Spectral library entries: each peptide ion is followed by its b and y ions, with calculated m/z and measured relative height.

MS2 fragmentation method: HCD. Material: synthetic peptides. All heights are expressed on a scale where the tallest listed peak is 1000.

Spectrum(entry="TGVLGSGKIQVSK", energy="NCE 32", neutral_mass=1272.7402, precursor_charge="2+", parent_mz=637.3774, peaks=[
    (147.113,100,"y1"),
    (159.076,200,"b2"),
    (234.145,240,"y2"),
    (258.145,790,"b3"),
    (333.213,70,"y3"),
    (371.229,70,"b4"),
    (423.756,30,"y8 2+"),
    (428.250,30,"b5"),
    (452.267,110,"y9 2+"),
    (461.272,110,"y4"),
    (508.809,560,"y10 2+"),
    (558.343,130,"y11 2+"),
    (572.304,20,"b7"),
    (574.356,110,"y5"),
    (586.854,90,"y12 2+"),
    (700.399,30,"b8"),
    (702.451,30,"y6"),
    (759.472,160,"y7"),
    (813.483,50,"b9"),
    (846.504,240,"y8"),
    (903.526,1000,"y9"),
    (941.541,70,"b10"),
    (1016.610,480,"y10"),
    (1040.610,80,"b11"),
    (1115.678,20,"y11"),
    (1127.642,30,"b12")
])

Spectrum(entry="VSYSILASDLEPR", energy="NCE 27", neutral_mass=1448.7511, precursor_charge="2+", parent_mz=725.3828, peaks=[
    (175.119,20,"y1"),
    (187.108,60,"b2"),
    (272.172,260,"y2"),
    (350.171,20,"b3"),
    (401.214,60,"y3"),
    (437.203,100,"b4"),
    (514.298,120,"y4"),
    (550.287,70,"b5"),
    (629.325,120,"y5"),
    (632.333,20,"y11 2+"),
    (663.371,40,"b6"),
    (716.357,470,"y6"),
    (734.408,20,"b7"),
    (787.394,760,"y7"),
    (900.479,1000,"y8"),
    (936.467,10,"b9"),
    (1013.563,210,"y9"),
    (1100.595,250,"y10"),
    (1263.658,80,"y11"),
    (1350.690,40,"y12")
])

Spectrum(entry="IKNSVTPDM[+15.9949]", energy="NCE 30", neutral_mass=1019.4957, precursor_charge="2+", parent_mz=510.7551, peaks=[
    (166.053,260,"y1"),
    (242.186,70,"b2"),
    (281.080,180,"y2"),
    (356.229,40,"b3"),
    (378.133,1000,"y3"),
    (428.232,10,"b8 2+"),
    (443.261,20,"b4"),
    (479.181,410,"y4"),
    (542.330,120,"b5"),
    (643.377,200,"b6"),
    (779.324,10,"y7"),
    (855.457,80,"b8"),
    (907.419,60,"y8")
])

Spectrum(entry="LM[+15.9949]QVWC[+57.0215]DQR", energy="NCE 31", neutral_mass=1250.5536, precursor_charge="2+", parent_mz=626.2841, peaks=[
    (175.119,70,"y1"),
    (261.127,410,"b2"),
    (303.178,520,"y2"),
    (382.661,20,"y5 2+"),
    (389.185,290,"b3"),
    (418.204,80,"y3"),
    (488.254,90,"b4"),
    (569.742,60,"y8 2+"),
    (578.235,300,"y4"),
    (674.333,20,"b5"),
    (764.314,1000,"y5"),
    (863.383,500,"y6"),
    (991.441,900,"y7"),
    (1138.477,20,"y8")
])